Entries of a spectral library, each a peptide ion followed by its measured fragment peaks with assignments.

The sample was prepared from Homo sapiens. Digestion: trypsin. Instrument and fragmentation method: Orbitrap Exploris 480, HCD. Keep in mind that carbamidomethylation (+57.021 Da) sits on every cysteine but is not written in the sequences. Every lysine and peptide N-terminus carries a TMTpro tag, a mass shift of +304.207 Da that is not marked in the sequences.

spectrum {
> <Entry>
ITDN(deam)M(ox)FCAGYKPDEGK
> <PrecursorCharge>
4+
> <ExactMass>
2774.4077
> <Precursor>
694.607
110.071: 19
116.016: 6
120.081: 100 [imm(F)]
136.075: 33 [imm(Y)]
141.066: 5
159.091: 8
165.102: 18
166.053: 17
175.118: 21
179.170: 6
183.112: 5
213.087: 10 [int PD]
217.097: 6
230.170: 35
232.074: 5 [int CA]
232.177: 5
233.180: 19
235.075: 7
238.138: 7
277.224: 29
289.096: 7 [int CAG]
305.214: 61 [intact tag]
323.225: 81
331.194: 19
359.239: 5
388.287: 46
404.282: 8
418.298: 38 [b1]
425.235: 29 [y5 2+]
434.255: 6
435.226: 5
435.276: 10
439.715: 11
440.283: 5
448.720: 6
451.319: 52 [y1]
461.303: 7
467.254: 11
476.259: 6
499.323: 6
508.340: 23 [y2]
515.762: 6
519.346: 12 [b2]
522.266: 6
522.358: 5
524.765: 6
530.361: 8 [int KP]
533.315: 8
535.330: 24
556.772: 5
564.402: 9
580.362: 13
596.371: 5 [int YK]
634.372: 35 [b3]
637.385: 28 [y3]
638.346: 6
641.387: 13 [y6 2+]
651.397: 7
652.394: 10
653.392: 30 [int GYK]
659.931: 5
663.375: 13
703.393: 19
722.918: 10 [y7 2+]
724.432: 24 [int AGYK]
737.426: 5
738.599: 6
749.399: 53 [b4]
751.432: 23 [y8 2+]
752.408: 26 [y4]
786.946: 13 [y9 2+]
787.447: 20 [y9 2+ isotope]
818.425: 6
832.440: 13 [y5-NH3]
845.460: 6
849.460: 73 [y5]
860.788: 5
862.911: 6
866.961: 9 [y10 2+]
874.141: 7
878.426: 6 [b5-H2O]
881.486: 8
896.434: 56 [b5]
910.994: 7
926.081: 6
932.479: 7
952.502: 6
955.540: 9
963.972: 6 [b11 2+]
1009.575: 5
1015.514: 11 [a6]
1031.535: 5
1043.498: 14 [b6]
1052.495: 6
1181.136: 5
1234.636: 5
1331.598: 5 [b9]
1856.046: 5
1906.091: 5
2772.990: 5
}
Assignment confidence: almost certain

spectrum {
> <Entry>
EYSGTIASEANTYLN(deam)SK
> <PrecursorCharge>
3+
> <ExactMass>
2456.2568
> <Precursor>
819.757
110.071: 8
120.081: 6
136.075: 33 [imm(Y)]
138.055: 3
141.066: 5 [int GT-H2O]
155.081: 3
159.076: 6 [int GT]
159.091: 4
171.076: 3
175.118: 4
185.164: 5
186.087: 4 [int AN]
188.103: 4 [int NT-CO]
189.087: 4 [int SE-CO]
198.087: 8 [int NT-H2O]
199.071: 7 [int SE-H2O]
216.097: 18 [int NT]
217.081: 12 [int SE]
228.098: 3
230.170: 11
233.128: 3
233.180: 6
237.123: 8 [int TY-CO]
242.113: 3
249.159: 5
252.097: 3
254.150: 7
265.118: 5 [int TY]
269.124: 9 [int ANT-H2O]
270.108: 9 [int ASE-H2O]
287.134: 9 [int ANT]
288.118: 9 [int ASE]
297.119: 3
305.214: 13 [intact tag]
323.224: 17
333.154: 3
334.139: 3
359.155: 3 [int ASEA]
361.149: 3
362.135: 2
362.185: 4
388.288: 7
398.711: 6
403.703: 3
405.176: 4
407.716: 7
412.708: 23
418.297: 3
421.714: 13
434.256: 15 [b1]
451.319: 38 [y1]
455.253: 8
469.250: 28
478.255: 11
485.198: 3
504.770: 4
513.774: 16
538.351: 64 [y2]
539.280: 5
548.283: 5
557.290: 4
569.324: 3 [a2]
597.319: 15 [b2]
612.806: 7
635.368: 6 [y3-H2O]
652.376: 4
653.378: 83 [y3]
684.351: 13 [b3]
741.372: 22 [b4]
742.862: 3
748.452: 6 [y4-H2O]
755.869: 13
764.874: 8
765.457: 3
766.461: 72 [y4]
798.390: 7
814.425: 9 [a5]
823.407: 3
824.409: 48 [b5-H2O]
841.421: 3
842.420: 100 [b5]
927.509: 9 [a6]
929.524: 34 [y5]
937.493: 13 [b6-H2O]
955.504: 50 [b6]
1026.541: 44 [b7]
1030.572: 9 [y6]
1085.580: 3 [a8]
1095.561: 10 [b8-H2O]
1113.572: 15 [b8]
1126.605: 3 [y7-H2O]
1127.593: 6 [y7-NH3]
1144.613: 9 [y7]
1198.628: 3 [y8-NH3]
1214.617: 4 [a9]
1215.646: 4 [y8]
1224.603: 8 [b9-H2O]
1242.615: 19 [b9]
1313.653: 15 [b10]
1427.699: 3 [b11]
}
Assignment confidence: almost certain